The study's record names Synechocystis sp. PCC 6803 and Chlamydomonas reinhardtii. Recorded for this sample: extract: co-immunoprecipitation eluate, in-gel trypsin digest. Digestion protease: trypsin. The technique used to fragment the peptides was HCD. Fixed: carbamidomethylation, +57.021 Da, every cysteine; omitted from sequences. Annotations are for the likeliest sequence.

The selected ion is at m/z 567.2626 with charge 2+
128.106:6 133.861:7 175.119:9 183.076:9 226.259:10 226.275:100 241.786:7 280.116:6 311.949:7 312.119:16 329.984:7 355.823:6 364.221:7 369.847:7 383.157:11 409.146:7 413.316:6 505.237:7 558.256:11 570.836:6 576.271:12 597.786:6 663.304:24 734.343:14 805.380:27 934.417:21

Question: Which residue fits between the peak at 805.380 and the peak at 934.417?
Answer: A gap of 129.037 fits glutamate (E), residue mass 129.043.

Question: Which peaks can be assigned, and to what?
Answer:
175.12  y1 +R
505.24  y4 +TND
576.27  y5 +A
663.30  y6 +S
734.34  y7 +A
805.38  y8 +A
934.42  y9 +E
558.26  b6
183.08  b2-NH3
312.12  b3-NH3
383.16  b4-NH3

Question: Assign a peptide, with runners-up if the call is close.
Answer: QAEAASATNDR, secure, 99%

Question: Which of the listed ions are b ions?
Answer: b6.